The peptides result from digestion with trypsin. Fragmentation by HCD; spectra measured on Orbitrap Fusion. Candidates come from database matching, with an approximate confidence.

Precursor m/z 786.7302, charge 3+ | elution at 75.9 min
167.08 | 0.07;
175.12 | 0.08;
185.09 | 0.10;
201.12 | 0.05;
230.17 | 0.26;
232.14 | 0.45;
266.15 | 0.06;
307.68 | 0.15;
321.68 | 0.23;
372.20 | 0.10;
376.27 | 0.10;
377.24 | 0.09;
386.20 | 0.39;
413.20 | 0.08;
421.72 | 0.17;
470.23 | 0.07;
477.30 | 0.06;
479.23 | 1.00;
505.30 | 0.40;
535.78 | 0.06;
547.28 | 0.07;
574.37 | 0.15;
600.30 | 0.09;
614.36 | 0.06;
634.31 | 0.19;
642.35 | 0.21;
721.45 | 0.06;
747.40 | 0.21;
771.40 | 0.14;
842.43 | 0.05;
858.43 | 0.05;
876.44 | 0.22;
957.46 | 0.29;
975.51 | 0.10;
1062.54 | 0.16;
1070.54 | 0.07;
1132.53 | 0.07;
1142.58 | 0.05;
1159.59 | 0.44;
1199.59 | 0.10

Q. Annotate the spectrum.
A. 175.12 is y(1) +R, 232.14 is y(2) +G, 547.28 is y(5) +SLD, 634.31 is y(6) +S, 747.40 is y(7) +L, 876.44 is y(8) +E, 975.51 is y(9) +V, 1062.54 is y(10) +S, 1159.59 is y(11) +P, 377.24 is b(1) +[+229.1629]-F, 505.30 is b(2) +Q, 642.35 is b(3) +H, 321.68 is b(3) 2+, 771.40 is b(4) +E, 386.20 is b(4) 2+, 842.43 is b(5) +A, 421.72 is b(5) 2+, 957.46 is b(6) +D, 479.23 is b(6) 2+, 1070.54 is b(7) +L, 535.78 is b(7) 2+, 1199.59 is b(8) +E, 600.30 is b(8) 2+, 858.43 is y(8)-H2O, 470.23 is b(6)-H2O 2+, 477.30 is a(2), 614.36 is a(3), 167.08 is internal PS-H2O, 185.09 is internal PS, 201.12 is internal LS, 413.20 is internal EPSV, 230.17 is whole tag

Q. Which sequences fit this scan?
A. [+229.1629]-FQHEADLEPSVELSSLDGR (confidence 99%)

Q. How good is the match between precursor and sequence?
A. We calculate m/z 786.7307, so the error is -0.6 ppm.

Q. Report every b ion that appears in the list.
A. b1, b2, b3, b4, b5, b6, b7 and b8.

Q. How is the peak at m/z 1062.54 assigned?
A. The peak at m/z 1062.54 is the ion y(10), which here means the last 10 residues (SVELSSLDGR), charge 1+.

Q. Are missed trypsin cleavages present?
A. None.